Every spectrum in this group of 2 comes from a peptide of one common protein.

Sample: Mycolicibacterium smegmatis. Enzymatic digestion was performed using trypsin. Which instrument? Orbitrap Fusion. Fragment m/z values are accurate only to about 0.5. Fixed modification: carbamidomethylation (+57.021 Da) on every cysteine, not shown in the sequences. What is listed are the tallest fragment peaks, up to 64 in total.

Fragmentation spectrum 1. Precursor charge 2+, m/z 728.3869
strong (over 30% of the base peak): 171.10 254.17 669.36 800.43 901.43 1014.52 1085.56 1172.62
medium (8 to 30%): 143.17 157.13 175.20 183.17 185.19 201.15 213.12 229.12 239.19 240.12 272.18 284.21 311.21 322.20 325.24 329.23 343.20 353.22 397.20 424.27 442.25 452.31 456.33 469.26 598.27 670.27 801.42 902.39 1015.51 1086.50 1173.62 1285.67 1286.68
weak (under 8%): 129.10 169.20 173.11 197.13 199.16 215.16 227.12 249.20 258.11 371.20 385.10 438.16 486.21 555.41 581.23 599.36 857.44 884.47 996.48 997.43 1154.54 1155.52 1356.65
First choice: VALSALTMAEFFR
Confidence: confident
Matched peaks: 143.17 [a2], 157.13 [y1-H2O], 171.10 [b2], 175.20 [y1], 284.21 [b3], 322.20 [y2], 343.20 [a4], 353.22 [b4-H2O], 371.20 [b4], 424.27 [b5-H2O], 442.25 [b5], 452.31 [y3-NH3], 469.26 [y3], 555.41 [b6], 581.23 [y4-NH3], 598.27 [y4], 599.36 [y4 isotope], 669.36 [y5], 670.27 [y5 isotope], 800.43 [y6], 801.42 [y6 isotope], 884.47 [y7-NH3], 901.43 [y7], 902.39 [y7 isotope], 996.48 [y8-H2O], 1014.52 [y8], 1015.51 [y8 isotope], 1085.56 [y9], 1086.50 [y9 isotope], 1154.54 [y10-H2O], 1172.62 [y10], 1173.62 [y10 isotope], 1285.67 [y11], 1286.68 [y11 isotope], 1356.65 [y12]

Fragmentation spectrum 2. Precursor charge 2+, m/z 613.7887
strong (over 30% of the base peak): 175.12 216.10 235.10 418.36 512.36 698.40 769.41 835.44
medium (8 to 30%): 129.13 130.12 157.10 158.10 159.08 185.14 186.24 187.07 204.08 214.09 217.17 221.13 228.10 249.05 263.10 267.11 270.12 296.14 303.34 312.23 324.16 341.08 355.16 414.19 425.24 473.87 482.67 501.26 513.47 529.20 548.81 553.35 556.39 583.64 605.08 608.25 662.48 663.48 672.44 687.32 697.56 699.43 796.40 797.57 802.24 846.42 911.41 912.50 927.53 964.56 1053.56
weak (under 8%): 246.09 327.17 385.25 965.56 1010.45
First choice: DFEHWSIHR
Confidence: confident
Matched peaks: 157.10 [y1-H2O], 159.08 [W immonium], 175.12 [y1], 235.10 [a2], 246.09 [b2-NH3], 263.10 [b2], 312.23 [y2], 418.36 [y6 2+], 425.24 [y3], 501.26 [a4], 512.36 [y4], 513.47 [y4 isotope], 529.20 [b4], 556.39 [y8 2+], 605.08 [parent-H2O 2+], 687.32 [a5], 698.40 [y5], 699.43 [y5 isotope], 802.24 [b6], 835.44 [y6], 964.56 [y7], 965.56 [y7 isotope]

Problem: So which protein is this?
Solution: ATP synthase subunit beta (atpD, A0R200).

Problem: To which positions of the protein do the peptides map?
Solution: DFEHWSIHR (114-122), VALSALTMAEFFR (230-242).

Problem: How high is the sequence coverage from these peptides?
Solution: 5% of the protein: 22 of 475 residues.